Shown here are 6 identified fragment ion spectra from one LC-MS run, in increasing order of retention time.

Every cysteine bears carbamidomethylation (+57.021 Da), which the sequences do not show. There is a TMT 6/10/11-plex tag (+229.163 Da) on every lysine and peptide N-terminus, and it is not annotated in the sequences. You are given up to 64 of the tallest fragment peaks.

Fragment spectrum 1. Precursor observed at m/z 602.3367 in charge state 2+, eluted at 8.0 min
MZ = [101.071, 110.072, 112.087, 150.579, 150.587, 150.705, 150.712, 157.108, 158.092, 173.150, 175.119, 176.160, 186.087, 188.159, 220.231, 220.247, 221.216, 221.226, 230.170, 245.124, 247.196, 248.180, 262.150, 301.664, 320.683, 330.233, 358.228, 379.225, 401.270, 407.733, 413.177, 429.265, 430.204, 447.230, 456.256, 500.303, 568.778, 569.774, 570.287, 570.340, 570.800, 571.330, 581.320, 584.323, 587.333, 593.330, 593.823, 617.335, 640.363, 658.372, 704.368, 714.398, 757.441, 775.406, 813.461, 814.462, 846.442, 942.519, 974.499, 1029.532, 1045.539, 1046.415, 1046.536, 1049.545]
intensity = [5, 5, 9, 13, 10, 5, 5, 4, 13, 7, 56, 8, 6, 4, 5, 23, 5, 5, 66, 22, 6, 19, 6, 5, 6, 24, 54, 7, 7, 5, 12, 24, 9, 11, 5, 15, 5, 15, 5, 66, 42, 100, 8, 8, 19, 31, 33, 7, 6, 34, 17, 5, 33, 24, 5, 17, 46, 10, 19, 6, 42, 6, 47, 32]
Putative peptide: QAASAVGQSR
Confidence in the match: 99%
Competing matches: none found
Precursor error: +1.5 ppm
Bonds covered: 9 of 9
Measured neutral mass: 1202.659 Da
Marked peaks: {"imm(Q)": 101.07, "imm(R-NH3)": 112.09, "y1-H2O": 157.11, "y1-NH3": 158.09, "y1": 175.12, "int(GQ)": 186.09, "intact tag": 230.17, "y2-NH3": 245.12, "y2": 262.15, "a1": 330.23, "b1": 358.23, "a2": 401.27, "b2": 429.27, "y4-NH3": 430.20, "y4": 447.23, "b3": 500.30, "b4": 587.33, "prec-H2O++": 593.33, "prec-NH3++": 593.82, "y6": 617.34, "b5-H2O": 640.36, "b5": 658.37, "y7": 704.37, "b6": 757.44, "y8": 775.41, "b7": 814.46, "y9": 846.44, "b8": 942.52}

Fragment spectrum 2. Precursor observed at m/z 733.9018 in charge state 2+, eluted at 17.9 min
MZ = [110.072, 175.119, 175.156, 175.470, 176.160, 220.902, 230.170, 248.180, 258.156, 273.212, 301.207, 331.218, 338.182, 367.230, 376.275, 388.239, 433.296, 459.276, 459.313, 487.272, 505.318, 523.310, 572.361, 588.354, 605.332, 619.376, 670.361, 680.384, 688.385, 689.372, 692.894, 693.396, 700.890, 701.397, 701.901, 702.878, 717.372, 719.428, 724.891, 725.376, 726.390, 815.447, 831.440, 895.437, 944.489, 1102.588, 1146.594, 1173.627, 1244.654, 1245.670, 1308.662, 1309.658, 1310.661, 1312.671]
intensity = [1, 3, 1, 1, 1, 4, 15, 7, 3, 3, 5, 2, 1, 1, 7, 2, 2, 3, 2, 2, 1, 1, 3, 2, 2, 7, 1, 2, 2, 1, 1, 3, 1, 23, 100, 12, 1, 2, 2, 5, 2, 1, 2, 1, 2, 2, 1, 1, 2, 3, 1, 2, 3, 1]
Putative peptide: ASAINEEM(ox)K
Confidence in the match: 90%
Competing matches: none found
Precursor error: +2.6 ppm
Bonds covered: 7 of 8
Measured neutral mass: 1465.789 Da
Marked peaks: {"intact tag": 230.17, "a1": 273.21, "b1": 301.21, "y1": 376.28, "b2": 388.24, "b3": 459.28, "y2-CH4SO": 459.31, "y2": 523.31, "b4": 572.36, "y3-CH4SO": 588.35, "prec-CH4SO++": 701.90, "prec-H2O++": 724.89, "b6": 815.45, "y5-CH4SO": 831.44, "y5": 895.44, "b7": 944.49, "y8-CH4SO": 1102.59}

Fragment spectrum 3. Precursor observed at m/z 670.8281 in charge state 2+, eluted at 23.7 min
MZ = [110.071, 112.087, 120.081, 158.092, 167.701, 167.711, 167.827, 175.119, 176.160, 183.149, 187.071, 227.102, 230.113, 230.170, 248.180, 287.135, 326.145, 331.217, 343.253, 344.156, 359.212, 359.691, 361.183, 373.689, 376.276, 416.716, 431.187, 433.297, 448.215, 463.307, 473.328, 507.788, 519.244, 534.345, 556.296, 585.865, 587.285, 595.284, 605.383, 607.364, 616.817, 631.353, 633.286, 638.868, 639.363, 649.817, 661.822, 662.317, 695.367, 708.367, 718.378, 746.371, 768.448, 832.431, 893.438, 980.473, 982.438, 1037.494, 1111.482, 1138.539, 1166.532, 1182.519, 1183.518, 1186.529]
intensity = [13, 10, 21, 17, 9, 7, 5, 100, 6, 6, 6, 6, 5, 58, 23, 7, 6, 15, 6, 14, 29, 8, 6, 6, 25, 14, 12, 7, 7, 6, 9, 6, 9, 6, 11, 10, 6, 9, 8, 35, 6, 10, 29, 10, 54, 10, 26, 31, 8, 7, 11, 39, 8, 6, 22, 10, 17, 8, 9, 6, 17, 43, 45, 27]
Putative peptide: ECNIFSGER
Confidence in the match: 99%
Competing matches: none found
Precursor error: +1.7 ppm
Bonds covered: 8 of 8
Measured neutral mass: 1339.642 Da
Marked peaks: {"imm(R-NH3)": 112.09, "imm(F)": 120.08, "y1-NH3": 158.09, "y1": 175.12, "int(GE)": 187.07, "intact tag": 230.17, "y2-NH3": 287.14, "a1": 331.22, "y3-NH3": 344.16, "b1": 359.21, "y3": 361.18, "y4-NH3": 431.19, "y4": 448.22, "b2": 519.24, "y5": 595.28, "b3": 633.29, "prec-H2O++": 661.82, "prec-NH3++": 662.32, "y6": 708.37, "a4": 718.38, "b4": 746.37, "b5": 893.44, "b6": 980.47, "y8": 982.44, "b7": 1037.49, "a8": 1138.54, "b8": 1166.53}

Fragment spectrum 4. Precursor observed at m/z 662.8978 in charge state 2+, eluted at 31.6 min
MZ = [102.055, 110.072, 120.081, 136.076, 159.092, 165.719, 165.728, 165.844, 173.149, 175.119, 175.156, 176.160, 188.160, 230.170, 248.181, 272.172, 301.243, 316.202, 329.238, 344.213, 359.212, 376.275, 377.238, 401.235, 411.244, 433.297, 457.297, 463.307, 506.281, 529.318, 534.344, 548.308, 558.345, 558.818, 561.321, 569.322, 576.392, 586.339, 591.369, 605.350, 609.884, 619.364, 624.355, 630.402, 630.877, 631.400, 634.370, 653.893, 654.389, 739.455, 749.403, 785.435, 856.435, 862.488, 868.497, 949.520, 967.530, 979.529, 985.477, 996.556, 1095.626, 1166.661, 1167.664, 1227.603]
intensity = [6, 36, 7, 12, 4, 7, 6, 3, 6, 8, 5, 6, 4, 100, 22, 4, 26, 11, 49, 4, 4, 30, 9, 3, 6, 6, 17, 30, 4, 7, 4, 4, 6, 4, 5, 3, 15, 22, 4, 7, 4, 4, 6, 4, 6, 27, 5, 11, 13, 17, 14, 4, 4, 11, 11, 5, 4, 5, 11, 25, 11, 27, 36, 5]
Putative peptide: VQEYLSK
Confidence in the match: 99%
Competing matches: none found
Precursor error: +0.5 ppm
Bonds covered: 6 of 6
Measured neutral mass: 1323.781 Da
Marked peaks: {"imm(E)": 102.06, "imm(Y)": 136.08, "intact tag": 230.17, "a1": 301.24, "b1": 329.24, "y1": 376.28, "b2": 457.30, "y2": 463.31, "a3": 558.35, "y3": 576.39, "b3": 586.34, "prec-H2O++": 653.89, "prec-NH3++": 654.39, "y4": 739.46, "b4": 749.40, "b5": 862.49, "y5": 868.50, "b6": 949.52, "y6-NH3": 979.53, "y6": 996.56}

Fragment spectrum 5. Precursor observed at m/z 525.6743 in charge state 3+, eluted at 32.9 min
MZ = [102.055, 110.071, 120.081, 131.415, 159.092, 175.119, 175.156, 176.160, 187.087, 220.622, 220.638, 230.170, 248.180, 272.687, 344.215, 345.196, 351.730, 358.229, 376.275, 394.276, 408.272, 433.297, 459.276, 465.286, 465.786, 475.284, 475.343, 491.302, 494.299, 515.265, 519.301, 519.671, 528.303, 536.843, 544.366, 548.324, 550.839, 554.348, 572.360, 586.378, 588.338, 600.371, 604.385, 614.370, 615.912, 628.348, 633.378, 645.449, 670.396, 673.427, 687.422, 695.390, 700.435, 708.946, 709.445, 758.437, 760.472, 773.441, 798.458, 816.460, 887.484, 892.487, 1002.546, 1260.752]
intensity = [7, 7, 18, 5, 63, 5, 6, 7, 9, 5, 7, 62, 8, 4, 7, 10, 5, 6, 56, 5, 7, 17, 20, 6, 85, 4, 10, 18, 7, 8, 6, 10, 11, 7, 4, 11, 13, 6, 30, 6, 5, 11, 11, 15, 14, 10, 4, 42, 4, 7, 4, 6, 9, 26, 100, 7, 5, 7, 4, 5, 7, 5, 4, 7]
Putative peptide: DKLDGLVK
Confidence in the match: 99%
Competing matches: none found
Precursor error: -0.1 ppm
Bonds covered: 7 of 7
Measured neutral mass: 1574.001 Da
Marked peaks: {"intact tag": 230.17, "b1": 345.20, "b2++": 351.73, "y1": 376.28, "b3++": 408.27, "b4++": 465.79, "y2": 475.34, "b5++": 494.30, "prec-H2O+++": 519.67, "b6++": 550.84, "int(KLD)": 586.38, "b7++": 600.37, "y7++": 615.91, "y4": 645.45, "y5": 760.47}

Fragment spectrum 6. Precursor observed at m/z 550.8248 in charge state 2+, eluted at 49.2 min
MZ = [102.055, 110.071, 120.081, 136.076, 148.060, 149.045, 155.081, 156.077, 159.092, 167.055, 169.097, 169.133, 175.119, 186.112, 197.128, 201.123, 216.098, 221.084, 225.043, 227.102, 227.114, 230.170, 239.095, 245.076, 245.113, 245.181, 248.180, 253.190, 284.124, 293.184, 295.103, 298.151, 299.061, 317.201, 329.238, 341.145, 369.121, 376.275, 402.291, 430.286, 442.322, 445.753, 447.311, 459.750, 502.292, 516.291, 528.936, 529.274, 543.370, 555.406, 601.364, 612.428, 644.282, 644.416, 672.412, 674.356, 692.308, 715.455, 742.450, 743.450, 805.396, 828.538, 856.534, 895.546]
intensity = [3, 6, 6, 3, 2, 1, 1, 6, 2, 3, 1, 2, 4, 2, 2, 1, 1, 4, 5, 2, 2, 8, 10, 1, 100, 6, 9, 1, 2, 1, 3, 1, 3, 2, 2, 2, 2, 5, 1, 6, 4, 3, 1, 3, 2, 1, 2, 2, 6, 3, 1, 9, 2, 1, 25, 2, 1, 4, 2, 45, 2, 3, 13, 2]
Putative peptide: SLLEALPE
Confidence in the match: 99%
Competing matches: none found
Precursor error: +2.1 ppm
Bonds covered: 7 of 7
Measured neutral mass: 1099.635 Da
Marked peaks: {"imm(E)": 102.06, "y1": 148.06, "y2-H2O": 227.10, "intact tag": 230.17, "y2": 245.11, "b1": 317.20, "a2": 402.29, "b2": 430.29, "b3": 543.37, "a4": 644.42, "b4": 672.41, "a5": 715.46, "b5": 743.45, "a6": 828.54, "b6": 856.53}

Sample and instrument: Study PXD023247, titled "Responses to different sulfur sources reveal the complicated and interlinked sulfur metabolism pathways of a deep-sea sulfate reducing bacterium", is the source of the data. Biological source: Oceanidesulfovibrio marinus. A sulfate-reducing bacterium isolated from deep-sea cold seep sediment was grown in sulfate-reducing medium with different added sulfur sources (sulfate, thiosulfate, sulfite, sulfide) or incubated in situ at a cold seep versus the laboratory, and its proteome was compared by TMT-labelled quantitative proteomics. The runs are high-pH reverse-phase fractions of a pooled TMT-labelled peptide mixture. Sample details: run type: fraction series; strain: CS1; material: cells. Protease for the digest: trypsin. Fragmentation by HCD; spectra measured on Q Exactive Plus.